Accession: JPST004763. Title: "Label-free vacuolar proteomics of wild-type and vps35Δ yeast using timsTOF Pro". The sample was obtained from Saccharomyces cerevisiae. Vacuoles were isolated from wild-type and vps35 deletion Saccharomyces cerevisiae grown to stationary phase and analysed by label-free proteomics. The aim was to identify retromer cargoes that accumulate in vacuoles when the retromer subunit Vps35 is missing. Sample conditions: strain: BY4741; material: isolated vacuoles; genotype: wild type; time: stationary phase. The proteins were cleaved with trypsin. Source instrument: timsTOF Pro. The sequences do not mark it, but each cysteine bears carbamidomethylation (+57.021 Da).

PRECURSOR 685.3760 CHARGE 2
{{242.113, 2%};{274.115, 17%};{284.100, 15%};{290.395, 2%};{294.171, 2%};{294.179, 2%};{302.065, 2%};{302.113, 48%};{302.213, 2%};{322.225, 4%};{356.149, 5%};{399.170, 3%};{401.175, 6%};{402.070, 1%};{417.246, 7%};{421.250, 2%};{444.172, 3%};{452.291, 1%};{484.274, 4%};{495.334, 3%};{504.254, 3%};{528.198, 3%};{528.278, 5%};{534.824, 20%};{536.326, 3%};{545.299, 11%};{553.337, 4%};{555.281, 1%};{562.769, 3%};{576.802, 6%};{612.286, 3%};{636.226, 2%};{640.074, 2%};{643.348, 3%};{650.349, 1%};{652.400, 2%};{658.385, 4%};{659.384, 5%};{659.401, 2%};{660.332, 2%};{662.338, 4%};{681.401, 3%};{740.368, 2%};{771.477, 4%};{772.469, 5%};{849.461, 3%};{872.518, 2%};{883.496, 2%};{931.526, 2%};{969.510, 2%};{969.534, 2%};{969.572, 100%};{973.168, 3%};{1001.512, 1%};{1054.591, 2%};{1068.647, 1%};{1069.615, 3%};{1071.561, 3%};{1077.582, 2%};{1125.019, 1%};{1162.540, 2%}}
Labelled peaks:
  417.246 y3
  545.299 y4
  658.385 y5
  771.477 y6
  872.518 y7
  969.572 y8
  1068.647 y9
  534.824 y9^2
  302.113 b2
  401.175 b3
  528.278 y4-NH3
  284.100 b2-H2O
  274.115 a2
  484.274 internal IQLE
  553.337 internal PTIIQ
Shortlist:
1. DWVPTIIQLER (confidence 99%)
Mods: none; Theoretical neutral mass: 1368.7402 Da; Mass error: -2.0 ppm; Cleavages seen: 7 of 10; From protein: GTPase-activating protein BEM2/IPL2 (BEM2, P39960); Protein positions: 726-736; Order not shown by the fragments: D1-W2, L9-R11